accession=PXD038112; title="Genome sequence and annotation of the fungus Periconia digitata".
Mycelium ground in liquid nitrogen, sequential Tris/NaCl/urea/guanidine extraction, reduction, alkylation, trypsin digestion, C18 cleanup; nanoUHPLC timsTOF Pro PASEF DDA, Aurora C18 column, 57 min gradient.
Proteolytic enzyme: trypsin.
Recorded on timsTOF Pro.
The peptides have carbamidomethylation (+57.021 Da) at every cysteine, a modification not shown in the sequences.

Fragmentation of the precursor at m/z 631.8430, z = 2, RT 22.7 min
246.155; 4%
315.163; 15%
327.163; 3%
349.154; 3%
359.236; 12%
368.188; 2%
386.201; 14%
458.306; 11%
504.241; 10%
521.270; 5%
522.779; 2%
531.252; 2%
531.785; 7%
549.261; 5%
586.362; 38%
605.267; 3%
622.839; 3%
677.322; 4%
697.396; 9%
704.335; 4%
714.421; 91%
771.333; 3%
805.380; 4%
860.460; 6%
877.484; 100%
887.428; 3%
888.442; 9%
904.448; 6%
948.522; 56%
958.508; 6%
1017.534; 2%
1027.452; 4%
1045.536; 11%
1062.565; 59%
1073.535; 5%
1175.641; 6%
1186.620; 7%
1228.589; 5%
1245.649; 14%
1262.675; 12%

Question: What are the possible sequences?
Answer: SLNAYQQVIAR
Posterior probability: 0.99
Other possibilities: none close

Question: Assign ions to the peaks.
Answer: [(246.155, "y2 +AR"), (359.236, "y3 +I"), (458.306, "y4 +V"), (586.362, "y5 +Q"), (714.421, "y6 +Q"), (877.484, "y7 +Y"), (948.522, "y8 +A"), (1062.565, "y9 +N"), (531.785, "y9++"), (1175.641, "y10 +L"), (315.163, "b3 +SLN"), (386.201, "b4 +A"), (549.261, "b5 +Y"), (677.322, "b6 +Q"), (805.380, "b7 +Q"), (904.448, "b8 +V"), (1017.534, "b9 +I"), (697.396, "y6-NH3"), (860.460, "y7-NH3"), (1045.536, "y9-NH3"), (368.188, "b4-H2O"), (531.252, "b5-H2O"), (887.428, "b8-NH3"), (521.270, "a5"), (622.839, "prec-H2O++"), (1262.675, "prec")]

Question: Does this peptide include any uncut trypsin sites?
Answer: It has none.

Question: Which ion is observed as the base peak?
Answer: Ion: y7. m/z: 877.484. Corresponds to the last 7 residues (YQQVIAR), charge 1+.

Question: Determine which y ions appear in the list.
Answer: y2, y3, y4, y5, y6, y7, y8, y9 and y10.

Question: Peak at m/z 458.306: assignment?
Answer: You are looking at y4 at m/z 458.306, which corresponds to the last 4 residues (VIAR), charge 1+.